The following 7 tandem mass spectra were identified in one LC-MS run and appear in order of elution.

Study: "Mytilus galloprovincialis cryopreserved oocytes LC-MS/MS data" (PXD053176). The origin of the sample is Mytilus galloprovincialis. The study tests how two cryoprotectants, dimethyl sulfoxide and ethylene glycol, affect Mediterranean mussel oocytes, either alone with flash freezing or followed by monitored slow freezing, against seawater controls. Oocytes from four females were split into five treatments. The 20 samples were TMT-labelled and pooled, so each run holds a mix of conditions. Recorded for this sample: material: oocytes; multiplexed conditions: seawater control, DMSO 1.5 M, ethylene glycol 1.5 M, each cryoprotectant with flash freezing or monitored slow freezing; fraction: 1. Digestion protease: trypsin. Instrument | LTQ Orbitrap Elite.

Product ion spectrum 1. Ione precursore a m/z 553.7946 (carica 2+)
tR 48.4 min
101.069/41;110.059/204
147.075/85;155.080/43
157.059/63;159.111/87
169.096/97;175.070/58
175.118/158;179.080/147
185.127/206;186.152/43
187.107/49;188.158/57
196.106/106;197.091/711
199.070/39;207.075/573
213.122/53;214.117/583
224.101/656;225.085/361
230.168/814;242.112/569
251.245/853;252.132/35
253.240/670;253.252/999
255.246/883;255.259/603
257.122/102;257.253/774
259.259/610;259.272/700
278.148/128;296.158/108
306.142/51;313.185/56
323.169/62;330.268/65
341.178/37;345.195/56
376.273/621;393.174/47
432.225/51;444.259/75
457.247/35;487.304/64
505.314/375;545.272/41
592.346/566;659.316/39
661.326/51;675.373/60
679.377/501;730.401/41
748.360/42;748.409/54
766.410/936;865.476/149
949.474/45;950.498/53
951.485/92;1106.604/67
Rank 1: (tmt)-SDTQSIAR (confidence 0.90)
What each peak is:
| m/z | ion |
|---|---|
| 101.069 | Imm-Q |
| 175.118 | y1 |
| 230.168 | cleaved tag |
| 432.225 | b2 |
| 661.326 | b4 |
| 675.373 | y6 |
| 748.360 | b5 |

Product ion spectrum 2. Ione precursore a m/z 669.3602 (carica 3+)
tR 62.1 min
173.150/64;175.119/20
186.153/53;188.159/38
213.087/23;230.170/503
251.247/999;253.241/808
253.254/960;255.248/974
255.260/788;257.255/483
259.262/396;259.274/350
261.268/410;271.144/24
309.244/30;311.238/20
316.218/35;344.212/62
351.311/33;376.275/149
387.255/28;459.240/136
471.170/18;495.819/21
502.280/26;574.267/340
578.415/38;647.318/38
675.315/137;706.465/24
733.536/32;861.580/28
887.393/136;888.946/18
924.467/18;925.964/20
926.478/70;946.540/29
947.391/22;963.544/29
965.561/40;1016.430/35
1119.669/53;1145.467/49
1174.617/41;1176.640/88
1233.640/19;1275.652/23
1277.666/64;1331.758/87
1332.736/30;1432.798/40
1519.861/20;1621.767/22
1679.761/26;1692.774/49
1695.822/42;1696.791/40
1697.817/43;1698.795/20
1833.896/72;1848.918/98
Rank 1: (tmt)-NDDTPDEEQK(tmt)K(tmt) (confidence 0.90)
What each peak is:
| m/z | ion |
|---|---|
| 230.170 | cleaved tag |
| 316.218 | a1 |
| 344.212 | b1 |
| 376.275 | y1 |
| 459.240 | b2 |
| 495.819 | y4 2+ |
| 574.267 | b3 |
| 647.318 | a4 |
| 675.315 | b4 |
| 733.536 | y2 |
| 861.580 | y3 |
| 887.393 | b6 |
| 1016.430 | b7 |
| 1119.669 | y5 |
| 1145.467 | b8 |
| 1331.758 | y7 |
| 1432.798 | y8 |

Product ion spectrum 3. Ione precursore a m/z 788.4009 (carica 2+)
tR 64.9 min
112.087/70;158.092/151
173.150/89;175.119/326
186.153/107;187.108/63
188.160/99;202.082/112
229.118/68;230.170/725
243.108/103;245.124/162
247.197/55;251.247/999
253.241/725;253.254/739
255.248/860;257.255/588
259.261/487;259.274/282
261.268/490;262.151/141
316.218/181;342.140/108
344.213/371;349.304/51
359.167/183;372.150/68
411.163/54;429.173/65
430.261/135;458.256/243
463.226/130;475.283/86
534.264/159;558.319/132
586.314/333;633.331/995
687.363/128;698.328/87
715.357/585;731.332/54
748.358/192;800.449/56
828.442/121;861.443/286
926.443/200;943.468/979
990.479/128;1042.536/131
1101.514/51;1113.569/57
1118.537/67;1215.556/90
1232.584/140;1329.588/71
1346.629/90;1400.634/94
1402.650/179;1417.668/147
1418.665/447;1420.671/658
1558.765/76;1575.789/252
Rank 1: (tmt)-NNQEIDVASNSR (confidence 0.99)
What each peak is:
| m/z | ion |
|---|---|
| 112.087 | Imm-R-NH3 |
| 158.092 | y1-NH3 |
| 175.119 | y1 |
| 202.082 | SN internal |
| 229.118 | ID internal |
| 230.170 | cleaved tag |
| 243.108 | NQ internal |
| 245.124 | y2-NH3 |
| 262.151 | y2 |
| 316.218 | a1 |
| 344.213 | b1 |
| 359.167 | y3-NH3 |
| 372.150 | NQE internal |
| 430.261 | a2 |
| 458.256 | b2 |
| 463.226 | y4 |
| 534.264 | y5 |
| 558.319 | a3 |
| 586.314 | b3 |
| 633.331 | y6 |
| 687.363 | a4 |
| 698.328 | b4-NH3 |
| 715.357 | b4 |
| 731.332 | y7-NH3 |
| 748.358 | y7 |
| 800.449 | a5 |
| 828.442 | b5 |
| 861.443 | y8 |
| 926.443 | b6-NH3 |
| 943.468 | b6 |
| 990.479 | y9 |
| 1042.536 | b7 |
| 1101.514 | y10-NH3 |
| 1113.569 | b8 |
| 1118.537 | y10 |
| 1215.556 | y11-NH3 |
| 1232.584 | y11 |
| 1575.789 | p |

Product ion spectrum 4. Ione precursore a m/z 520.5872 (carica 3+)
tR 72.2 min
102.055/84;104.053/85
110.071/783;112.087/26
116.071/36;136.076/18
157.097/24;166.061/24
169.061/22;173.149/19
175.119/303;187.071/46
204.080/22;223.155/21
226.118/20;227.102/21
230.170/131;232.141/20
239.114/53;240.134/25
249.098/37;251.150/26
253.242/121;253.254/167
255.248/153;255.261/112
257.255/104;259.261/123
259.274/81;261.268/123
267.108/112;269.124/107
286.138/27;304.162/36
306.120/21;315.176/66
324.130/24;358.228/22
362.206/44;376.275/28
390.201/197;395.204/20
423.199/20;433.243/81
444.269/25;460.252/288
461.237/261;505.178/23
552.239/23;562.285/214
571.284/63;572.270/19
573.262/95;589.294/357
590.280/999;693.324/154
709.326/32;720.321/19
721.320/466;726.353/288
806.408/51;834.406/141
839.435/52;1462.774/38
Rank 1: (tmt)-C(cam)AEMLHEGVER (confidence 0.99)
What each peak is:
| m/z | ion |
|---|---|
| 102.055 | Imm-E |
| 104.053 | Imm-M |
| 110.071 | Imm-H |
| 112.087 | Imm-R-NH3 |
| 157.097 | GV internal |
| 169.061 | EG-H2O internal |
| 175.119 | y1 |
| 187.071 | EG internal |
| 223.155 | LH-CO internal |
| 230.170 | cleaved tag |
| 239.114 | HE-CO internal |
| 249.098 | HE-H2O internal |
| 251.150 | LH internal |
| 267.108 | HE internal |
| 286.138 | EGV internal |
| 304.162 | y2 |
| 306.120 | HEG-H2O internal |
| 324.130 | HEG internal |
| 362.206 | a1 |
| 390.201 | b1 |
| 423.199 | HEGV internal |
| 433.243 | a2 |
| 460.252 | y4 |
| 461.237 | b2 |
| 562.285 | a3 |
| 571.284 | y5-H2O |
| 572.270 | b3-H2O |
| 589.294 | y5 |
| 590.280 | b3 |
| 693.324 | b10 2+ |
| 709.326 | y6-NH3 |
| 721.320 | b4 |
| 726.353 | y6 |
| 806.408 | a5 |
| 834.406 | b5 |
| 839.435 | y7 |

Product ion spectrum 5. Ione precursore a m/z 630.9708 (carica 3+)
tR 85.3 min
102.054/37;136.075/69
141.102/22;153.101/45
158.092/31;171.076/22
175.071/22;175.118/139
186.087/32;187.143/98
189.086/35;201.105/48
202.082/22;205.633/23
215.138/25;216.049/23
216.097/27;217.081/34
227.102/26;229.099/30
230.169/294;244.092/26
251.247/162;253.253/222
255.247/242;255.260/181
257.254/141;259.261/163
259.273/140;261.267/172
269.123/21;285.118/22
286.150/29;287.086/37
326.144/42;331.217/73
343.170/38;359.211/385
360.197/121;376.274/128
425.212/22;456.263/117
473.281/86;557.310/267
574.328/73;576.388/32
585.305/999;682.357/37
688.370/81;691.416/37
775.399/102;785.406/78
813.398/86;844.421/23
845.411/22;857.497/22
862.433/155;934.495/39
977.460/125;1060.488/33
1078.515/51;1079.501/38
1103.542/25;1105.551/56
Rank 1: (tmt)-EPEPMTDSSNTLGQR (confidence 0.99)
What each peak is:
| m/z | ion |
|---|---|
| 102.054 | Imm-E |
| 158.092 | y1-NH3 |
| 175.071 | SS internal |
| 175.118 | y1 |
| 186.087 | GQ internal |
| 187.143 | TL-CO internal |
| 189.086 | TD-CO internal |
| 201.105 | PM-CO internal |
| 202.082 | SN internal |
| 215.138 | TL internal |
| 216.097 | NT internal |
| 217.081 | TD internal |
| 227.102 | PE internal |
| 229.099 | PM internal |
| 230.169 | cleaved tag |
| 286.150 | y2-NH3 |
| 331.217 | a1 |
| 343.170 | y3-NH3 |
| 359.211 | b1 |
| 360.197 | y3 |
| 456.263 | b2 |
| 473.281 | y4 |
| 557.310 | a3 |
| 574.328 | y5 |
| 585.305 | b3 |
| 682.357 | b4 |
| 688.370 | y6 |
| 775.399 | y7 |
| 785.406 | a5 |
| 813.398 | b5 |
| 844.421 | y8-H2O |
| 845.411 | y8-NH3 |
| 862.433 | y8 |
| 977.460 | y9 |
| 1060.488 | y10-H2O |
| 1078.515 | y10 |

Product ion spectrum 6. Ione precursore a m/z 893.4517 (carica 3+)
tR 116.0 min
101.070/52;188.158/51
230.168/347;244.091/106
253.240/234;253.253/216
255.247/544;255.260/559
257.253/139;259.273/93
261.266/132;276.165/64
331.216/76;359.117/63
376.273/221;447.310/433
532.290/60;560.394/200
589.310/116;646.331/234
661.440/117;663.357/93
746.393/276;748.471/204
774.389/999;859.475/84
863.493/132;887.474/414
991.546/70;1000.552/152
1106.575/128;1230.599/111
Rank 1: (tmt)-TSNGGQLLDDENVDQDSTLAK(tmt) (confidence 0.99)
What each peak is:
| m/z | ion |
|---|---|
| 101.070 | Imm-Q |
| 230.168 | cleaved tag |
| 244.091 | EN internal |
| 331.216 | b1 |
| 359.117 | DEN internal |
| 376.273 | y1 |
| 447.310 | y2 |
| 532.290 | b3 |
| 560.394 | y3 |
| 589.310 | b4 |
| 646.331 | b5 |
| 661.440 | y4 |
| 746.393 | a6 |
| 748.471 | y5 |
| 774.389 | b6 |
| 859.475 | a7 |
| 863.493 | y6 |
| 887.474 | b7 |
| 991.546 | y7 |
| 1000.552 | b8 |
| 1106.575 | y8 |
| 1230.599 | b10 |

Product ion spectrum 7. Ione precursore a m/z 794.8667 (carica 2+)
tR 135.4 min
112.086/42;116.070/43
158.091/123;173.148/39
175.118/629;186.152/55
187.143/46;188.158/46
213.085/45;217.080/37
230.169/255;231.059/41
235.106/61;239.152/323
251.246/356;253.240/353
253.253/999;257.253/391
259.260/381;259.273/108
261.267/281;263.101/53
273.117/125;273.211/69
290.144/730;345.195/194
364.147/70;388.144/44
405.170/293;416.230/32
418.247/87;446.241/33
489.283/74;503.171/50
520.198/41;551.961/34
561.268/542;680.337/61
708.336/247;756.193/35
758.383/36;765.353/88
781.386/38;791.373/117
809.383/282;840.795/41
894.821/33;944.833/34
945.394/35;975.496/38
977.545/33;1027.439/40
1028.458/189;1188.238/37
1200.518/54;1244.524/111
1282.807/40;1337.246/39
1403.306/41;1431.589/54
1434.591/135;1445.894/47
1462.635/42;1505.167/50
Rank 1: (tmt)-DTDFTIFDDDR (confidence 0.99)
What each peak is:
| m/z | ion |
|---|---|
| 112.086 | Imm-R-NH3 |
| 158.091 | y1-NH3 |
| 175.118 | y1 |
| 217.080 | TD internal |
| 230.169 | cleaved tag |
| 231.059 | DD internal |
| 235.106 | DF-CO internal |
| 263.101 | DF internal |
| 273.117 | y2-NH3 |
| 290.144 | y2 |
| 345.195 | b1 |
| 364.147 | TDF internal |
| 388.144 | y3-NH3 |
| 405.170 | y3 |
| 418.247 | a2 |
| 446.241 | b2 |
| 503.171 | y4-NH3 |
| 520.198 | y4 |
| 561.268 | b3 |
| 680.337 | a4 |
| 708.336 | b4 |
| 781.386 | a5 |
| 791.373 | b5-H2O |
| 809.383 | b5 |
| 1028.458 | y8 |
| 1244.524 | y10 |